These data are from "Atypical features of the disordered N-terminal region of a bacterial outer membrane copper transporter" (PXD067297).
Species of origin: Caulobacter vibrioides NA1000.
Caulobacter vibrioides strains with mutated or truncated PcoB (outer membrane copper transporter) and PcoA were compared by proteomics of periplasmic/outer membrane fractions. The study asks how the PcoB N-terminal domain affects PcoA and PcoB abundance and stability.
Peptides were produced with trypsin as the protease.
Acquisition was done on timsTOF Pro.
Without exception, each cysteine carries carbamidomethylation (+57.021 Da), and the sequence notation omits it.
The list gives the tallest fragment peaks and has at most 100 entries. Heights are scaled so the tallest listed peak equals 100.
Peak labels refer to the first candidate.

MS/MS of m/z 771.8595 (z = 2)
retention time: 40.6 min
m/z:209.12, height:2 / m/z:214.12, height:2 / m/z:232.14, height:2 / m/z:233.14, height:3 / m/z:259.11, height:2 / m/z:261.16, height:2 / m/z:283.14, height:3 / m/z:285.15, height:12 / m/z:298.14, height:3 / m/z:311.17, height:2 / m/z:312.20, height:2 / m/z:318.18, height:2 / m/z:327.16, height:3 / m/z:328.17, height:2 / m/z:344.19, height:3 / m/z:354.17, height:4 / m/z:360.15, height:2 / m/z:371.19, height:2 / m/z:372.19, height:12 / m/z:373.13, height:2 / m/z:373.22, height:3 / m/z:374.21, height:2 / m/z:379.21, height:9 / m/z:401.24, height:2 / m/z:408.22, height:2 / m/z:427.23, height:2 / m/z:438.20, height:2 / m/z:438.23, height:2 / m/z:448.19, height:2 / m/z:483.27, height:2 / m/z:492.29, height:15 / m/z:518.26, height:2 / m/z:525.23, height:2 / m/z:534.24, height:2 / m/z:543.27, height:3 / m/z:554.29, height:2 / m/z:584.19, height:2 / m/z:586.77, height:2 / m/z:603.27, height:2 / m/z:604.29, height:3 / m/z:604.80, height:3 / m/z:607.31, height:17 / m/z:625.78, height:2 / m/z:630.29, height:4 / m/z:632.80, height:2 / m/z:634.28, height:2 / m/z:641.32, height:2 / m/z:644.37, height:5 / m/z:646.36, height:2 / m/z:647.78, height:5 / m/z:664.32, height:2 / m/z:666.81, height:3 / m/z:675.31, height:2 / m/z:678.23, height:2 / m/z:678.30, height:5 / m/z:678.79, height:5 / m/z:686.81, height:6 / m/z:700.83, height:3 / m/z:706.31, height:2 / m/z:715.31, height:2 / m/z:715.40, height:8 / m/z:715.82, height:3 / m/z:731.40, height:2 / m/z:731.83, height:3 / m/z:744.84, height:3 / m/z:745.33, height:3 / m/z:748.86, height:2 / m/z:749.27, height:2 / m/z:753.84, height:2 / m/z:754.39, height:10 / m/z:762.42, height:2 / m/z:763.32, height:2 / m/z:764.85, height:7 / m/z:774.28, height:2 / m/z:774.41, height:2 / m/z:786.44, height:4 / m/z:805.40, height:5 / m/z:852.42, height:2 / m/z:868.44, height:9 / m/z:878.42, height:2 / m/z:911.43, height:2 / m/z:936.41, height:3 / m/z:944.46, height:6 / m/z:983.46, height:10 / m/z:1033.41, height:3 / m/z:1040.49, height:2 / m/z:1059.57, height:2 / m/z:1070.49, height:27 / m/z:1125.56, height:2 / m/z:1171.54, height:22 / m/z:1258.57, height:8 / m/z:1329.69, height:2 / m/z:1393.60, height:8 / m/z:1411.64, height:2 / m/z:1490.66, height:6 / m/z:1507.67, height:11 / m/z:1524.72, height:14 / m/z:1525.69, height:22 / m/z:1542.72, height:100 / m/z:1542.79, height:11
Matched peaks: y2 +GR = 232.14; y3 +F = 379.21; y4 +L = 492.29; y5 +D = 607.31; y6 +F = 754.39; y7 +N = 868.44; y8 +D = 983.46; y9 +S = 1070.49; y10 +T = 1171.54; y11 +S = 1258.57; y12 2+ +N = 686.81; y13 2+ +G = 715.31; b4 = 372.19; b9 = 936.41; y12-NH3 2+ = 678.30; y13-H2O = 1411.64; y13-H2O 2+ = 706.31; b4-H2O = 354.17; b10-H2O = 1033.41; a4 = 344.19; prec = 1542.72; y13 2+ M+1 = 715.82
Top hit: LGNSTSDNFDLFGR
How sure: very high
PTMs: none
Calculated mass: 1541.7110 Da
Error: -4.3 ppm
Share of listed intensity explained: 51%
Cleavages seen: 12 of 13
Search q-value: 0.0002
Source protein: TonB-dependent outer membrane receptor ChvT (chvT, A0A0H3CCA6)
Location: 1070-1083
Species: Caulobacter vibrioides
Order taken from the database: G13-R14